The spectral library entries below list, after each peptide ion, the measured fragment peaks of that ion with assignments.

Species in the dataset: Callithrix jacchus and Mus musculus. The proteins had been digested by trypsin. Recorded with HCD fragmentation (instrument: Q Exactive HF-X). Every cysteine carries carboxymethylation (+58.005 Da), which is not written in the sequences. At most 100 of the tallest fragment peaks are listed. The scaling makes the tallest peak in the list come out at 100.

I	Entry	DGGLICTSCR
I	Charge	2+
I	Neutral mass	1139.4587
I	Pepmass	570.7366
84.0447   11%,
84.0811   8%,
86.0967   100% [imm L/I],
87.0554   4%,
88.0397   6% [a(1)],
88.6990   3%,
101.0708   4%,
102.0551   12%,
110.0713   10%,
112.0872   3% [imm R-NH3],
113.0710   2%,
115.0866   3%,
118.0862   4%,
120.0808   4%,
129.1022   12%,
130.0494   6%,
130.0860   2%,
136.0754   36%,
141.1020   3%,
143.1177   7% [int(GL-CO)],
145.0605   4% [a(2)],
147.1123   6%,
148.0601   12%,
157.1330   9%,
158.0912   5% [y(1)-NH3],
159.0761   2%,
171.1118   6% [int(GL)],
173.0554   17% [b(2)],
175.1187   24% [y(1)],
181.0963   2%,
183.1491   3%,
185.0551   10%,
185.1278   5%,
185.1647   4%,
193.0970   2%,
197.1277   2%,
199.0709   3%,
199.1069   5%,
199.1803   9% [int(LI-CO)],
201.1232   4%,
212.0656   3% [b(3)-H2O],
213.9796   4%,
215.1387   24%,
217.0820   2%,
223.1066   2%,
227.0651   4%,
227.1753   9% [int(LI)],
228.1342   4% [int(GGL)],
229.1311   5%,
230.0767   93% [b(3)],
238.1185   5%,
245.0768   4%,
246.1552   4%,
247.1092   4% [int(IC-CO)],
256.1280   6%,
263.0870   10%,
265.1185   2%,
274.1869   12%,
275.1057   3% [int(IC)],
277.1554   2%,
294.1806   5%,
297.1552   4%,
298.1399   4%,
299.1389   3%,
304.2079   4%,
315.1654   29% [a(4)],
325.0333   2%,
325.1505   4% [b(4)-H2O],
329.1443   3%,
343.1601   37% [b(4)],
345.1578   5%,
391.1978   4%,
393.6855   5%,
414.1982   3%,
423.1622   6% [y(3)],
428.2503   3%,
436.2278   4%,
450.2277   2%,
476.1910   6%,
478.1880   6%,
486.2658   3%,
524.2113   14% [y(4)],
552.1692   3%,
553.1537   5%,
557.3001   3%,
593.2340   2%,
615.3163   3%,
628.3408   14%,
657.3610   2%,
667.2124   3% [y(5)-H2O],
685.2262   80% [y(5)],
687.2227   4%,
689.3099   3%,
706.3165   3%,
727.4074   3%,
798.3098   60% [y(6)],
798.4788   2%,
813.4044   4%,
899.4445   5%,
911.3885   4% [y(7)]
//
Probability correct: 99%